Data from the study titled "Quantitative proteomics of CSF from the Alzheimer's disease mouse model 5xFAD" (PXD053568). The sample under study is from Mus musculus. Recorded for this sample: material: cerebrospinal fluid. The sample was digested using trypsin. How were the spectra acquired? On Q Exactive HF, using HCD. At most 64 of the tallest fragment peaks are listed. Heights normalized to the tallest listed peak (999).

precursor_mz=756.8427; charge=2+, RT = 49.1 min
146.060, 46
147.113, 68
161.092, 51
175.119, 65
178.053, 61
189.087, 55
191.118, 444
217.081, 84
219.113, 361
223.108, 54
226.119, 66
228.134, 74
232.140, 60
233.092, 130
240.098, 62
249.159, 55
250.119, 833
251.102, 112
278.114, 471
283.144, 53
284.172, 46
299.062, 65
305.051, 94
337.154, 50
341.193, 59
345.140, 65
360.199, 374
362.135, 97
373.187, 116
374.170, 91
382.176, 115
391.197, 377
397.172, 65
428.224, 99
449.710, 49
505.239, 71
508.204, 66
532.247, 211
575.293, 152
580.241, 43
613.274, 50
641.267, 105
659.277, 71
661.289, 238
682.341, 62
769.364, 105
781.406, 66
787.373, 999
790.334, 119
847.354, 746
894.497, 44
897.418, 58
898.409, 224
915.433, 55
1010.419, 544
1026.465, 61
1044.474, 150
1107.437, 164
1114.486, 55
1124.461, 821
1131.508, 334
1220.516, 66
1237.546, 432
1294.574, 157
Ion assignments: 147.113 y(1), 191.118 a(2), 219.113 b(2), 284.172 y(2), 337.154 y(6)-17^2, 341.193 y(3), 345.140 internal SEQ, 382.176 b(3), 428.224 y(4), 449.710 y(8)-17^2, 508.204 internal YSEQ, 575.293 y(5), 580.241 b(5)-18, 641.267 internal PDFSGH, 769.364 y(7)-18, 787.373 y(7), 897.418 y(8)-18, 898.409 y(8)-17, 915.433 y(8), 1026.465 y(9)-18, 1044.474 y(9), 1114.486 y(10)-17, 1131.508 y(10), 1294.574 y(11)
Peptide call: AFYSEQPDFSGHK
Match confidence: confident, 99%
PTMs: none | Matched intensity: 35% | Cleavages seen: 10 of 12 | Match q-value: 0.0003 | From protein: Autotaxin (Enpp2, Q9R1E6) | Residues: 304-316 | Species: Mus musculus | Measured neutral mass: 1511.671 Da | Residues the ladder does not order: A1-F2, P7-D8